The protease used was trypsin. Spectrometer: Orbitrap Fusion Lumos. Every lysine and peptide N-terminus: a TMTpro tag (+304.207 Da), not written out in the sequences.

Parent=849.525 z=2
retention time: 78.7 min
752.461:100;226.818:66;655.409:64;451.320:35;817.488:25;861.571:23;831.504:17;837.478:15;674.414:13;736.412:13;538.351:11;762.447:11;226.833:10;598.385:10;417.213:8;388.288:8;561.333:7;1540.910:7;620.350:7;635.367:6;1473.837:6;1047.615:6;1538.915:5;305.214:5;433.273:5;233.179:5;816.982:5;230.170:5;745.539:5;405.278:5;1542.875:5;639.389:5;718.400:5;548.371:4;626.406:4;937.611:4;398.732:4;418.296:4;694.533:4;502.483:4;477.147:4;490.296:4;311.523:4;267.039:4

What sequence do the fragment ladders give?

Precursor neutral mass is 1697.035 Da (m/z 849.525, charge state 2+).

y-ion series, C-terminus onward, starting at 19.018 (water plus a proton):
y1 451.320: +432.302 = K(+304.21)
y2 538.351: +87.031 = S
y ion 861.571: +323.220 = residues left unassigned
Remainder from the last y ion to MH+: 836.47 = residues left unassigned

b series | from N-terminus | start H+ (1.007):
b1 433.273: +432.266 = Q with the terminal +304.21
b2 490.296: +57.023 = G
b3 561.333: +71.037 = A
b4 674.414: +113.081 = L/I
b5 837.478: +163.064 = Y
b7 1047.615: +210.137 = perhaps L/I + P (order unknown)
Spacing between the final b ion and MH+ minus water: 632.42 = residues left unassigned

From b 1047.615, y 538.351 and the neutral mass: 113.08 = L/I

What the steps support is QGALY<gap 210.137>LSK; they leave the rest open. I and L are not distinguished.

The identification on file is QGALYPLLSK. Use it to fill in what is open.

210.137 = PL (calculated 210.137)
Calculated mass 1697.037 Da; observed 1697.035 Da.

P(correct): 99%
Interpreted peaks: {"cleaved tag": 305.214, "a1": 405.278, "b1": 433.273, "y1": 451.320, "b2": 490.296, "y2": 538.351, "b3": 561.333, "b4": 674.414, "b5": 837.478, "y5": 861.571, "b7": 1047.615}